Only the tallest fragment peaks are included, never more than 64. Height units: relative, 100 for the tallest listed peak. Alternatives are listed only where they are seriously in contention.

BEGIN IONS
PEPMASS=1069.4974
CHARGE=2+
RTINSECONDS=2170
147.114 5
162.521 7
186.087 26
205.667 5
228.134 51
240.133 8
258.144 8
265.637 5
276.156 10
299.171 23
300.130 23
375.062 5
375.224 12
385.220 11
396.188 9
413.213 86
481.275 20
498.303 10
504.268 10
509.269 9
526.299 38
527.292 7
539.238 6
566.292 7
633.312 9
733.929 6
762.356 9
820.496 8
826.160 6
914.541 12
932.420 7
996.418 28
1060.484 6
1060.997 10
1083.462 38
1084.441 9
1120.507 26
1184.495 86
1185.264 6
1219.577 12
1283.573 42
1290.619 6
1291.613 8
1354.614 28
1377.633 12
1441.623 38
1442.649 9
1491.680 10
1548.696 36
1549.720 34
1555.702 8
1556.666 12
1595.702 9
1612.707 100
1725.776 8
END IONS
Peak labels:
y1 147.114
y2 276.156
y3 375.224
y4 504.268
y5 633.312
y6 762.356
y8 996.418
y9 1083.462
y10 1184.495
y11 1283.573
y12 1354.614
y13 1441.623
y14 1555.702
y15 1612.707
y16 1725.776
b2 228.134
b3 299.171
b4 413.213
b5 526.299
y2-H2O 258.144
y8-CH4SO 932.420
y10-CH4SO 1120.507
y11-CH4SO 1219.577
y13-CH4SO 1377.633
y14-CH4SO 1491.680
y15-CH4SO 1548.696
y15-NH3 1595.702
b4-NH3 396.188
b5-NH3 509.269
b6-NH3 566.292
a4 385.220
a5 498.303
precursor-H2O^2 1060.484
precursor-NH3^2 1060.997
internal NA 186.087
internal NAN 300.130
Likeliest peptide: INANIGNSAVTSSM(ox)EEEVEK - near certain
Calculated monoisotopic mass: 2136.9845 Da; Explained intensity: 83%; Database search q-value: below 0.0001; Source protein: Phosphomethylpyrimidine synthase (thiC, A1B684); Protein positions: 202-221; Observed mass: 2136.980 Da; Residues the ladder does not order: I1-N2, S13-M14

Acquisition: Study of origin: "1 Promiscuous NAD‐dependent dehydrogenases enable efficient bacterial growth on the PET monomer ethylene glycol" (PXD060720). Sample source (organism): Paracoccus denitrificans SD1. Conditions of this sample: material: cells. Digested with trypsin. Fragmentation by HCD; spectra measured on Orbitrap Exploris 480.